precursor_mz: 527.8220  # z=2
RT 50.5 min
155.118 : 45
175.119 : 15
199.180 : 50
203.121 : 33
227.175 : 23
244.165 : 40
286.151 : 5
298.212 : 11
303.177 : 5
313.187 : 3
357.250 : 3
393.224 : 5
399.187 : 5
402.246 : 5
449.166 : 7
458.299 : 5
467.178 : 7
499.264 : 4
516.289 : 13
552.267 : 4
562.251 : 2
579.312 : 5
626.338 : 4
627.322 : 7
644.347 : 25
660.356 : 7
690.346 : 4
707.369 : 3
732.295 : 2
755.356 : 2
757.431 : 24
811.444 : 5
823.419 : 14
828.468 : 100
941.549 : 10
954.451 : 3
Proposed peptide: IIALQNVQR
Match confidence: firm
Other contenders: none
Modified residues: none | Elemental formula: C46H83N15O13 | Theoretical neutral mass: 1053.6295 Da | Share of listed intensity explained: 60% | Backbone bonds with an ion: 8 of 8
Identified fragments: 175.119 [y1] | 199.180 [a2] | 227.175 [b2] | 286.151 [y2-NH3] | 298.212 [b3] | 303.177 [y2] | 313.187 [ALQ internal] | 402.246 [y3] | 499.264 [y4-NH3] | 516.289 [y4] | 627.322 [y5-NH3] | 644.347 [y5] | 757.431 [y6] | 811.444 [y7-NH3] | 828.468 [y7] | 941.549 [y8]

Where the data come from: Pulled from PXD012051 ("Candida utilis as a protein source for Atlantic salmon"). This sample is of Salmo salar origin. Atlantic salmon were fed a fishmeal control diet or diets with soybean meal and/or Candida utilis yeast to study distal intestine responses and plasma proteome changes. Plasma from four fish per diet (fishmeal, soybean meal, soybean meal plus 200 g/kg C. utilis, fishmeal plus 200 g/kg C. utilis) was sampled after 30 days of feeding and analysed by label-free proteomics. Sample conditions: material: blood plasma. Proteins were digested with trypsin. Spectra were acquired on Q Exactive.